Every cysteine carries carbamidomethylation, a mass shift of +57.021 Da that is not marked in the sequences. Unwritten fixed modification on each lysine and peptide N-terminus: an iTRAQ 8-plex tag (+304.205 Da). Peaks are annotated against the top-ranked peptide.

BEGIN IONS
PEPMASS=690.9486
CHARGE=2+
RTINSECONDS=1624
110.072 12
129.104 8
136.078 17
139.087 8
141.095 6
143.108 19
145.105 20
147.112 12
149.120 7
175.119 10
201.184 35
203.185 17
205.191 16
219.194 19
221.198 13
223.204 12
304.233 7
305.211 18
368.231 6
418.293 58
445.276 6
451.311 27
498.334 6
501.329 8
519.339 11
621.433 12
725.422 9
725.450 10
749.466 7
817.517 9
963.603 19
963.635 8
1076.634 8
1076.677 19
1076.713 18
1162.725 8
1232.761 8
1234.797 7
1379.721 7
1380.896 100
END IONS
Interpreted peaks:
m/z 305.211: tag ion
m/z 418.293: b1
m/z 451.311: y1
m/z 501.329: b2-18
m/z 519.339: b2
m/z 963.603: y6
m/z 1380.896: precursor
Candidate sequences:
1) LTIVAQK (25%)
2) LTIQGLK (25%)
More than one peptide fits the precursor and some of the fragments.
Measured neutral mass: 1379.883 Da

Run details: The sample analysed here came from Felis catus. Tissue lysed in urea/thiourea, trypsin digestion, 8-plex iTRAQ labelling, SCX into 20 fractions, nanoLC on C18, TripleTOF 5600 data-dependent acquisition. Experimental condition: time: 7 days post-infection. The enzyme used for digestion was trypsin. The mass spectrometer used for acquisition was TripleTOF 5600.